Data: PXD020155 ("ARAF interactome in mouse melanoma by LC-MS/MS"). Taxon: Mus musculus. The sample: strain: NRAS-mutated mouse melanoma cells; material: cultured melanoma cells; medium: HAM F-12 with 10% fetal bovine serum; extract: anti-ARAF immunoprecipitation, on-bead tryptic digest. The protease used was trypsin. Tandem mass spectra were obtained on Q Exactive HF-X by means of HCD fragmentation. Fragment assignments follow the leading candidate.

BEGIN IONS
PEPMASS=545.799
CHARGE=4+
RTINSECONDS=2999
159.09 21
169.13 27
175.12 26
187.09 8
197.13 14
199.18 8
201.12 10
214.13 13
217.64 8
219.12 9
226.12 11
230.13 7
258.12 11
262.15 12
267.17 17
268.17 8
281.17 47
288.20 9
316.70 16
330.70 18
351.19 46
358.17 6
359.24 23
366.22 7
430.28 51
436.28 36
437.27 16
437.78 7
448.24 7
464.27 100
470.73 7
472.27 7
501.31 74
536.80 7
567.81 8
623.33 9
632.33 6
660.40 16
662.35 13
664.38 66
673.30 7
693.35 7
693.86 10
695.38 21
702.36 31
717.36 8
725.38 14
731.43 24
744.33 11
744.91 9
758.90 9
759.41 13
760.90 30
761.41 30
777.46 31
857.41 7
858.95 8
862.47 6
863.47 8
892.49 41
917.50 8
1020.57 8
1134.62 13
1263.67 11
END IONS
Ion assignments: {"y1": 175.12, "y2": 288.20, "y3": 359.24, "y4": 430.28, "y5": 501.31, "y6": 664.38, "y7": 777.46, "y8": 892.49, "y10": 1134.62, "y10^2": 567.81, "y11": 1263.67, "y12^2": 725.38, "y13^2": 760.90, "y15^2": 858.95, "b2": 214.13, "b3": 351.19, "b4": 464.27, "b5^2": 281.17, "b6": 660.40, "b6^2": 330.70, "b7": 731.43, "b7^2": 366.22, "b12^2": 702.36, "b13^2": 758.90, "y11-18^2": 623.33, "b12-17^2": 693.86, "a4": 436.28, "internal-PV-28": 169.13, "internal-PV": 197.13, "internal-AW-28": 230.13, "internal-AW": 258.12, "internal-PVA": 268.17, "internal-NKD": 358.17, "immonium W": 159.09}
Putative peptide: GRHIPVAWENKDIYAAAIR
Chance of being right: 99%
PTMs: none
Chemical formula: C99H154N30O26
Theoretical neutral mass: 2179.1651 Da
Matched intensity: 74%
Bond coverage: 16 of 18
Protein match: HECT domain E3 ubiquitin protein ligase 4 (Hectd4, E9Q2E4)
Order taken from the database: G1-R2, N10-K11